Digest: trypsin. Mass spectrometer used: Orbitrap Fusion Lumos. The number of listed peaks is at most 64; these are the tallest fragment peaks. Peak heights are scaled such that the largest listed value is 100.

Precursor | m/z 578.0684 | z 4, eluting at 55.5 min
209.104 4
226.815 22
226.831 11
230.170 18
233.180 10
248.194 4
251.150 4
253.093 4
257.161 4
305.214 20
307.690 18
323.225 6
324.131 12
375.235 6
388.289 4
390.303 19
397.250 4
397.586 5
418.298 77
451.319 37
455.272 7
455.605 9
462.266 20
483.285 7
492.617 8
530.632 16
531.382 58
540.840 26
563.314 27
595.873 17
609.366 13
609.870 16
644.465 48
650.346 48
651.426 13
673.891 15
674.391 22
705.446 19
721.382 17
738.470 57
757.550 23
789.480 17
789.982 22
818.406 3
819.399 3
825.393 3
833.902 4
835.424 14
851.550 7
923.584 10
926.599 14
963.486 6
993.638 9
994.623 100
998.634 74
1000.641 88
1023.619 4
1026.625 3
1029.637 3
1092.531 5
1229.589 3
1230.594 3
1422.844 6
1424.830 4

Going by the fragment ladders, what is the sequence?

Converting the precursor at m/z 578.0684 (4+) to neutral mass gives 2308.244 Da.

y ladder from the C-terminus, baseline water + proton = 19.018:
y ion 375.235: +356.217 = a gap (residues unknown)
y ion 462.266: +87.031 = S
y ion 563.314: +101.048 = T
y ion 650.346: +87.032 = S
y ion 721.382: +71.036 = A
y ion 835.424: +114.042 = N
y ion 963.486: +128.062 = Q
y ion 1092.531: +129.045 = E
y ion 1229.589: +137.058 = H
Between the last y ion and the whole peptide (MH+): 1079.66 = a gap (residues unknown)

For the b series, read from the N-terminus and start from a proton (1.007):
b1 418.298: +417.291 = L/I with the terminal +304.21
b2 531.382: +113.084 = L/I
b3 644.465: +113.083 = L/I
b4 757.550: +113.085 = L/I

Between the cleavages of b 757.550 and y 1229.589, by the precursor mass: 323.12 = a gap that fits H + W (order open)

That gives (tmtpro)-LLLL(323.12 Da)HEQNASTS(356.217 Da); these steps do not settle the rest. I and L are not distinguished.

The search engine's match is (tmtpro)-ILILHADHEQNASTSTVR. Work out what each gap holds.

- HAD: calculated 323.123, observed 323.12
- TVR: calculated 356.217, observed 356.217
Whole peptide: calculated 2308.246 Da, measured 2308.244.

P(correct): 0.99
Fragment ions: 418.298 (b1) | 531.382 (b2) | 650.346 (y6) | 644.465 (b3) | 563.314 (y5) | 540.840 (b7(2+)) | 757.550 (b4) | 674.391 (b9(2+) M+1) | 462.266 (y4) | 305.214 (cleaved tag) | 390.303 (a1) | 721.382 (y7) | 609.870 (b8(2+) M+1) | 673.891 (b9(2+)) | 835.424 (y8) | 609.366 (b8(2+)) | 324.131 (internal HAD) | 963.486 (y9) | 375.235 (y3) | 1092.531 (y10) | 257.161 (y2-17) | 818.406 (y8-17) | 1230.594 (y11 M+1) | 1229.589 (y11)